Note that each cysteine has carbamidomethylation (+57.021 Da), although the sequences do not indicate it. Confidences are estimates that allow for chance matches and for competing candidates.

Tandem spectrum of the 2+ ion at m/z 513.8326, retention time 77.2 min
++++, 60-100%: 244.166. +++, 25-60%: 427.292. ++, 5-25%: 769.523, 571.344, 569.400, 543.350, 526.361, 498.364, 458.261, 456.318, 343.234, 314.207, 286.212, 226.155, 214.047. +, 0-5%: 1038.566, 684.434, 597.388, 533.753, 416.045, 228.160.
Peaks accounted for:
y2 244.166
y3 343.234
y4 456.318
y5 569.400
y6 769.523
b4 458.261
b5 571.344
b6 684.434
y2-H2O 226.155
a5 543.350
internal IK(+72.02)-CO 286.212
internal IK(+72.02) 314.207
internal IK(+72.02)I 427.292
internal K(+72.02)ILV 526.361
Peptide call: SGIK(+72.02)ILVPK
Conf.: good
Theoretical neutral mass: 1025.6485 Da
Error: +2.1 ppm
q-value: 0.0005
Measured neutral mass: 1025.651 Da

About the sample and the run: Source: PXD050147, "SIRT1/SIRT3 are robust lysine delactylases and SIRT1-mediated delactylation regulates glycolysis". The material is from Homo sapiens. Conditions of this sample: strain: HepG2; material: cells; health: hepatoblastoma; genotype: wild type; extract: lysine lactylation peptide enrichment (pan anti-Kla). Enzyme used for proteolysis: trypsin. MS2 spectra: HCD, acquired on Q Exactive HF.